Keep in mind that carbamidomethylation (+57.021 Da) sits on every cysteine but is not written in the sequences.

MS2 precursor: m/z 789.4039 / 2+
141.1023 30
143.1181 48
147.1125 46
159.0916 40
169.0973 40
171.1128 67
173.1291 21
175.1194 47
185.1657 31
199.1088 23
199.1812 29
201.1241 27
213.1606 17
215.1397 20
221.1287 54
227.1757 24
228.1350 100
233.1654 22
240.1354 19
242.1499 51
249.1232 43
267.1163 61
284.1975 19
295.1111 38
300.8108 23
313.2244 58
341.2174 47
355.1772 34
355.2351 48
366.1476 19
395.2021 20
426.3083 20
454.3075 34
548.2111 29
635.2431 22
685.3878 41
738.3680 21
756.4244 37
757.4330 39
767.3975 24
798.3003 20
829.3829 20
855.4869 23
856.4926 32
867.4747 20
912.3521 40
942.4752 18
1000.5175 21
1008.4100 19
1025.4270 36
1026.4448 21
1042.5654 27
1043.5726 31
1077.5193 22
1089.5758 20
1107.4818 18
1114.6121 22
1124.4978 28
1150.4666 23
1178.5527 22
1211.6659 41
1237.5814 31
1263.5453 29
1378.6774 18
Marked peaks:
548.2111,y4
635.2431,y5
798.3003,y6
912.3521,y7
1025.4270,y8
1124.4978,y9
1237.5814,y10
171.1128,b2
228.1350,b3
341.2174,b4
454.3075,b5
1008.4100,y8-NH3
1107.4818,y9-NH3
143.1181,a2
313.2244,a4
426.3083,a5
242.1499,AGL internal
284.1975,GLL internal
355.2351,AGLL internal
Top hit: VAGLLVLNYSHDYN (0.99)
Modifications: none
Species: Rattus norvegicus
Order taken from the database: V1-A2, H11-N14

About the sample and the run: Organism of origin: Rattus norvegicus. Conditions of this sample: strain: Sprague-Dawley; material: liver; treatment: disulfiram; dose: 100 mg/kg body weight; medium: standard diet; time: 12 weeks. For digestion, trypsin was used. For these measurements the instrument was Q Exactive and fragmentation was done by HCD.